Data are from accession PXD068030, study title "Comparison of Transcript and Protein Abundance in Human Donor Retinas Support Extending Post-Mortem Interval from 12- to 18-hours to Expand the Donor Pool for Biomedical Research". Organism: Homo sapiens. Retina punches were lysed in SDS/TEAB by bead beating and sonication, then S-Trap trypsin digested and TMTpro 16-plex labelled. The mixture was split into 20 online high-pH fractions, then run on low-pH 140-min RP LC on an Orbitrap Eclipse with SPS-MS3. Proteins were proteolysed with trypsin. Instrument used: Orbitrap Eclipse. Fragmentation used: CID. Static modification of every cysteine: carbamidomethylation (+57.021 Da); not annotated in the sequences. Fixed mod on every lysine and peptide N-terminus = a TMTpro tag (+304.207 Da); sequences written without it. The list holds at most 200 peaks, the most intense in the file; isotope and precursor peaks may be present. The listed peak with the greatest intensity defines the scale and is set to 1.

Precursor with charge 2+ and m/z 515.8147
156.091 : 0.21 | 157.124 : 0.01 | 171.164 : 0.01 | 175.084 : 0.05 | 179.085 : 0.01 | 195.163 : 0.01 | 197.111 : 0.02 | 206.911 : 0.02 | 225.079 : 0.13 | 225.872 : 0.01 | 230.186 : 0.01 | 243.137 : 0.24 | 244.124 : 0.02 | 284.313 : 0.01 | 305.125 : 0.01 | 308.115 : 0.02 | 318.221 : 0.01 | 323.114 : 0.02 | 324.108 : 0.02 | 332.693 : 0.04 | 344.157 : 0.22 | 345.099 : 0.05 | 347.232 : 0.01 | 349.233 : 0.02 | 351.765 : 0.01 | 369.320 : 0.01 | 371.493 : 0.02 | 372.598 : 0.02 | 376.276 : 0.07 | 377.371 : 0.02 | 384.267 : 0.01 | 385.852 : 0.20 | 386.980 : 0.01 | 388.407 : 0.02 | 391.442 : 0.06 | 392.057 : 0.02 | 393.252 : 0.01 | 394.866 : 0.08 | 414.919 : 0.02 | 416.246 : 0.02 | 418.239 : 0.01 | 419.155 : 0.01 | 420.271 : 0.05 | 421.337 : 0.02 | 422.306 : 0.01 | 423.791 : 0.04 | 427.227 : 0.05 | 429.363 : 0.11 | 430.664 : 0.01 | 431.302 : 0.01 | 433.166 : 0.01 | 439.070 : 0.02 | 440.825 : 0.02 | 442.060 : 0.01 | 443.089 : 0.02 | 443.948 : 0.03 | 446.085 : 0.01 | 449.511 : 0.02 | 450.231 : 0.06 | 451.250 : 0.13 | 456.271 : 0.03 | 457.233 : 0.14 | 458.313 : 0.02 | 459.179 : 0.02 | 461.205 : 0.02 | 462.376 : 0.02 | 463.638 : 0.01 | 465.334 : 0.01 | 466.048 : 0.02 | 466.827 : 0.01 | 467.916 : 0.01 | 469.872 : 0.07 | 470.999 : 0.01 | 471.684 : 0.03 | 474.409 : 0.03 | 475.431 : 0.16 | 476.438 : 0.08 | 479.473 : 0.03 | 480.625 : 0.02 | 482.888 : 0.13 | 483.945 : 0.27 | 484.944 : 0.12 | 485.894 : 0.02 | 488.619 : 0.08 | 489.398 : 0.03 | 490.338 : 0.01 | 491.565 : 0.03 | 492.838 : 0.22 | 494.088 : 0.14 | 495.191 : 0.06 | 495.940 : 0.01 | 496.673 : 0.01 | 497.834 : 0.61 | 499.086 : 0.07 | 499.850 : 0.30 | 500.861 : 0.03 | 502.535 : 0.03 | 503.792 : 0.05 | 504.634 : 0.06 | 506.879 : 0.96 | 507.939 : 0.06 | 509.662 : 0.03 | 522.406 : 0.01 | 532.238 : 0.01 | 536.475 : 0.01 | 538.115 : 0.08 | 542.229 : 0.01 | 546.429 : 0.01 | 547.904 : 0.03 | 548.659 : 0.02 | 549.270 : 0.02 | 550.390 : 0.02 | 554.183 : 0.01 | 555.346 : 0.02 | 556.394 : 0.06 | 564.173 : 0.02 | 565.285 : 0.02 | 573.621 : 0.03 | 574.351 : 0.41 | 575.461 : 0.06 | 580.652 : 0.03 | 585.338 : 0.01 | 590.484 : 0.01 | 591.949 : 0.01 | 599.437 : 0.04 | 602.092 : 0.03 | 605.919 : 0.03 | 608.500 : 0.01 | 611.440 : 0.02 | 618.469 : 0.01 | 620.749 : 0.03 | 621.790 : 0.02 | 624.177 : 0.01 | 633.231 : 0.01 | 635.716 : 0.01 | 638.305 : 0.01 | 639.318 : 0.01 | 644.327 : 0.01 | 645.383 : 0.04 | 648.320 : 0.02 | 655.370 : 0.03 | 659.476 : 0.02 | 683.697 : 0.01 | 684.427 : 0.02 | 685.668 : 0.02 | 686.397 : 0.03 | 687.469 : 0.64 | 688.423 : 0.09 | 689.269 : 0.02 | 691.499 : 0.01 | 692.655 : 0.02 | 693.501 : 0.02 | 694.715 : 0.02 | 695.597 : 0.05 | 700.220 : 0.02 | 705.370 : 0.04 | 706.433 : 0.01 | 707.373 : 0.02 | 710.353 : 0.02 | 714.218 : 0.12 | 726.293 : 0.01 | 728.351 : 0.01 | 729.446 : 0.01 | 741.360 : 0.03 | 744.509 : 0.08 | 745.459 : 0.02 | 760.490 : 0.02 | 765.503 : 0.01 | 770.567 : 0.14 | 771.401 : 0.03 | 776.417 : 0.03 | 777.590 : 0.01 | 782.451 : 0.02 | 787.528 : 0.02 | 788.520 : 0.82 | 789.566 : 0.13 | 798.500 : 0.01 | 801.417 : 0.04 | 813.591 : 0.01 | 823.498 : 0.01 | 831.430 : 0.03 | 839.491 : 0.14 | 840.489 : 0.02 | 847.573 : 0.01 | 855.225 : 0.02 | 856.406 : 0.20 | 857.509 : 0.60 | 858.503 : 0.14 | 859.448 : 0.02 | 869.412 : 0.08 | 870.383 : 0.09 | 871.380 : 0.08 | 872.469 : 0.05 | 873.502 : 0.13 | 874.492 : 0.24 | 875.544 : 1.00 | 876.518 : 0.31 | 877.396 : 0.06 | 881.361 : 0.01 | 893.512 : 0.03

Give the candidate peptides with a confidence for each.
AVVLTSH
Confidence: 98%

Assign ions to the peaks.
344.157: y3, 457.233: y4, 655.370: y6, 659.476: a4, 687.469: b4, 788.520: b5, 857.509: b6-H2O, 858.503: b6-H2O isotope, 875.544: b6

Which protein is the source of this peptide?
Retinal-specific phospholipid-transporting ATPase ABCA4 (ABCA4, P78363), residues 2122 to 2128.

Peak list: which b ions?
b4, b5 and b6.

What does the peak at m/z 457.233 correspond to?
The annotation at m/z 457.233 is y4, which stands for the last 4 residues (LTSH), charge 1+.

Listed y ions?
y3, y4 and y6.